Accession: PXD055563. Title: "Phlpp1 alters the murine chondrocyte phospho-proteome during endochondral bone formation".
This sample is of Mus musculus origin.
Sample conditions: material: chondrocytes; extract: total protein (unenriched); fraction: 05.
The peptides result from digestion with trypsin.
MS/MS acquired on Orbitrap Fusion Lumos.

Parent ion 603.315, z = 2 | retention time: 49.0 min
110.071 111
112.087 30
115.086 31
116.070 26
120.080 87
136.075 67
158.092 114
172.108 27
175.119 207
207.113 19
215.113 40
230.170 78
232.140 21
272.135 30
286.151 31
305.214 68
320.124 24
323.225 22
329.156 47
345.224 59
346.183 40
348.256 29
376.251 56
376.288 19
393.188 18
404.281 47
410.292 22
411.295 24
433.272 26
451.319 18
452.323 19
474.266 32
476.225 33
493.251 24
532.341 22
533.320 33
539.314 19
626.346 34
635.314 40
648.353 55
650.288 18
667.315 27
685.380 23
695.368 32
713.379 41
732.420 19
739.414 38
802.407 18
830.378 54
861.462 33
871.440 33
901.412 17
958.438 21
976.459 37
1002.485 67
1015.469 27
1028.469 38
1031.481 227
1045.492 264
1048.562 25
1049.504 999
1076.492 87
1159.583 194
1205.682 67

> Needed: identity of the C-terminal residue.
Arginine [R].

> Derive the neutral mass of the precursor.
1204.615 Da, found by subtracting 1.00728 from the m/z and multiplying the difference by 2.

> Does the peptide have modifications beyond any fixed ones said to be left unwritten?
Yes, it bears a TMTpro tag on the N-terminus.

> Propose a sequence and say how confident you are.
#1 (+304.21)-AYSSFGGGR [0.99]

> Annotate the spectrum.
175.12 is y1; 232.14 is y2; 346.18 is y4; 493.25 is y5; 667.32 is y7; 830.38 is y8; 376.25 is b1; 539.31 is b2; 626.35 is b3; 713.38 is b4; 158.09 is y1-NH3; 215.11 is y2-NH3; 272.14 is y3-NH3; 329.16 is y4-NH3; 476.23 is y5-NH3; 650.29 is y7-NH3; 695.37 is b4-H2O; 348.26 is a1; 685.38 is a4; 112.09 is imm R-NH3; 120.08 is imm F; 136.08 is imm Y; 305.21 is tag ion

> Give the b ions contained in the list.
b1, b2, b3 and b4.

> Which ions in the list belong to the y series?
y1, y2, y4, y5, y7 and y8.

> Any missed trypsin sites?
None.